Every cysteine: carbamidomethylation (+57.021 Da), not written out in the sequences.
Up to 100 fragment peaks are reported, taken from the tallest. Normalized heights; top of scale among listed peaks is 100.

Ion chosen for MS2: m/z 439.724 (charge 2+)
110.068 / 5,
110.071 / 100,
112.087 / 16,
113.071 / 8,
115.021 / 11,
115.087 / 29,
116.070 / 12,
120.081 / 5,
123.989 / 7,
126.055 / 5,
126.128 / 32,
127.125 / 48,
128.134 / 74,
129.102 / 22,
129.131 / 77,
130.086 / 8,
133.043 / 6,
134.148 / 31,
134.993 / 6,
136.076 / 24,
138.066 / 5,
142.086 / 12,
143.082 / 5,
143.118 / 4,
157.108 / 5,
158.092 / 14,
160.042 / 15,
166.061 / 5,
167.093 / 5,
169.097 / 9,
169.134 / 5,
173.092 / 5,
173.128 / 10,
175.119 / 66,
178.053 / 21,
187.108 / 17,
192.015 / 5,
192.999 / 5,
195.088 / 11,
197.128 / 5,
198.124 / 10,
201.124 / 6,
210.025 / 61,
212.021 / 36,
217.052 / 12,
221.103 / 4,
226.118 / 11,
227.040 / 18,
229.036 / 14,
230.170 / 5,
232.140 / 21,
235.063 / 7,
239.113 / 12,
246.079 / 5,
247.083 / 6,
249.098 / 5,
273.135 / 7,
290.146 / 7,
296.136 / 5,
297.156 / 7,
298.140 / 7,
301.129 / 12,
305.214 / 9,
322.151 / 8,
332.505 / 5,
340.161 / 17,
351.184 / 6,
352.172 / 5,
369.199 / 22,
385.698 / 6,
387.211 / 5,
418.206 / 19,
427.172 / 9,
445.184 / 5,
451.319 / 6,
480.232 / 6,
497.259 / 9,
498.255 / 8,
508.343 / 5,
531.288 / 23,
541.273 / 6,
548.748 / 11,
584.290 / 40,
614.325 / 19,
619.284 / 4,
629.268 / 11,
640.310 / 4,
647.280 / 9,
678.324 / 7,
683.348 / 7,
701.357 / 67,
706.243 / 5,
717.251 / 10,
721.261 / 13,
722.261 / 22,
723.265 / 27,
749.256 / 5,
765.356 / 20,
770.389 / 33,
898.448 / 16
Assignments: 175.119 is y1, 290.146 is y2, 418.206 is y3, 531.288 is y4, 678.324 is y5, 765.356 is y6, 201.124 is b2, 157.108 is y1-H2O, 158.092 is y1-NH3, 614.325 is y5-CH4SO, 701.357 is y6-CH4SO, 173.128 is a2, 112.087 is imm R-NH3
Proposed sequence: LSM[Oxidation]LQDR
How sure: 80%
Other contenders: ISM[Oxidation]IQDR (10%)
Mass alone cannot separate the I and L versions.
Observed mass: 877.433 Da

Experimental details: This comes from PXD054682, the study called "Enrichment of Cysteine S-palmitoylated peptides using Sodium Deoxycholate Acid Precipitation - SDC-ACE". Species listed for the study: Acyrthosiphon pisum and Mus musculus. Digestion protease: trypsin. Spectra were acquired by HCD fragmentation.